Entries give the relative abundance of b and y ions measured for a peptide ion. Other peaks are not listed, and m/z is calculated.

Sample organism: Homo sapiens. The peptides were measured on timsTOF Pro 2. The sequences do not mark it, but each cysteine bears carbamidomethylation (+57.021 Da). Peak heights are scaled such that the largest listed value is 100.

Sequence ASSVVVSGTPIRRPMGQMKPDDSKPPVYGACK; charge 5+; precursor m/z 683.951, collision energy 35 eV
307.143 25 y2
345.177 48 b4
397.697 100 y7++
446.223 87 y8++
543.314 9 b6
553.787 20 y10++
598.265 9 y5
611.300 51 y11++
697.334 9 y6
781.388 23 y14++
794.387 38 y7
891.439 32 y8
992.035 54 b19++
1019.534 28 y9

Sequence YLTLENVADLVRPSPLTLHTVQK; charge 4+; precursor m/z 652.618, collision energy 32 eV
277.155 100 b2
378.202 23 b3
475.287 55 y4
610.854 55 y11++
612.346 49 y5
688.904 24 y12++
725.430 52 y6
734.372 22 b6
794.980 28 y14++
826.478 23 y7
852.494 78 y15++
888.012 28 y16++
994.568 22 y18++
1036.615 31 y9
1059.089 43 y19++
1167.147 40 b21++
1220.700 45 y11

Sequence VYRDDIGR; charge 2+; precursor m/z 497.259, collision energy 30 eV
232.140 14 y2
263.139 19 b2
345.224 50 y3
419.240 23 b3
460.251 34 y4
534.267 24 b4
575.278 12 y5
649.294 100 b5
762.378 6 b6
819.400 26 b7

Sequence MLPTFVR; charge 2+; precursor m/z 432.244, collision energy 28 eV
245.132 13 b2
274.187 16 y2
421.256 9 y3
522.303 62 y4
619.356 100 y5
732.440 8 y6

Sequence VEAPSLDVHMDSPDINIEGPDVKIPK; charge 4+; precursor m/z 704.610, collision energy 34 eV
229.118 35 b2
244.166 21 y2
300.155 46 b3
357.250 38 y3
397.208 14 b4
398.750 29 y7++
427.261 42 y8++
484.240 24 b5
485.345 5 y4
491.782 23 y9++
548.324 17 y10++
584.413 19 y5
597.777 24 b11++
605.346 13 y11++
641.293 12 b12++
689.819 24 b13++
699.440 7 y6
747.332 21 b14++
796.493 42 y7
803.875 33 b15++
853.514 100 y8
868.957 52 y16++
934.477 16 y17++
982.557 47 y9
1095.641 22 y10
1110.054 41 y20++
1194.546 10 b11
1209.684 39 y11
1258.639 17 y23++
1378.631 5 b13

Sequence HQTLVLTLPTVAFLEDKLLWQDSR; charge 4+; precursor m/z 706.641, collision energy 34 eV
266.125 35 b2
367.172 8 b3
397.232 100 b7++
480.257 32 b4
505.237 33 y4
523.293 10 y8++
579.325 17 b5
645.328 20 y10++
691.316 40 y5
692.409 10 b6
701.870 9 y11++
793.457 25 b7
804.400 7 y6
810.923 22 y13++
860.457 7 y14++
917.484 33 y7
959.507 27 y16++
1045.579 33 y8
1620.838 7 y13

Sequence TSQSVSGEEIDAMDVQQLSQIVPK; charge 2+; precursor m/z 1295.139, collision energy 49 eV
244.166 76 y2
343.234 63 y3
456.318 73 y4
584.377 37 y5
590.278 36 b6
647.299 69 b7
671.409 25 y6
776.342 17 b8
905.385 100 b9
1018.469 75 b10
1040.610 41 y9
1254.705 76 y11
1335.573 19 b13
1385.746 39 y12
1456.783 20 y13
1571.810 20 y14
1684.894 17 y15